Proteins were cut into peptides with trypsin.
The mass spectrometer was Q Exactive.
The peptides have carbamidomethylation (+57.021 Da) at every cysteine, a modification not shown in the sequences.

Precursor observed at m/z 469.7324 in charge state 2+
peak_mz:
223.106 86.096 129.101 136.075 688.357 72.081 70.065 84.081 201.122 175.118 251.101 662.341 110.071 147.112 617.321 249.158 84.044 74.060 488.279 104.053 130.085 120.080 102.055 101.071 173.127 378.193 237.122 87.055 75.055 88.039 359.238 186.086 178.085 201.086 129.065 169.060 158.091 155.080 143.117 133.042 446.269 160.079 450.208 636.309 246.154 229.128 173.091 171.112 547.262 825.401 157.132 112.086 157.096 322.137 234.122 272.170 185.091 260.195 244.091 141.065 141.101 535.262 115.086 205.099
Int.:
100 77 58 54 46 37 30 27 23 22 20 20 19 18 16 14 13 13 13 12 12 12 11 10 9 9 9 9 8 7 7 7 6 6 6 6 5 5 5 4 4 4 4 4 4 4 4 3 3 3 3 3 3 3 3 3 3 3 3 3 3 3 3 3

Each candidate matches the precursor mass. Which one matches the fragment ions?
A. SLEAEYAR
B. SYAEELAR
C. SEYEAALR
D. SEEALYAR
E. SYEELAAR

Answer: B (SYAEELAR). The number of matched b and y ions is 3 for A, 8 for B, 2 for C, 2 for D and 4 for E.

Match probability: 99%
Peak identities:
- y1, 175.118
- y2, 246.154
- y3, 359.238
- y4, 488.279
- y5, 617.321
- y6, 688.357
- b2, 251.101
- b3, 322.137
- y1-NH3, 158.091
- y2-NH3, 229.128
- a2, 223.106
- internal-AE-CO, 173.091
- internal-AE, 201.086
- imm(E-H2O), 84.044
- imm(L/I), 86.096
- imm(E), 102.055
- imm(R-NH3), 112.086
- imm(Y), 136.075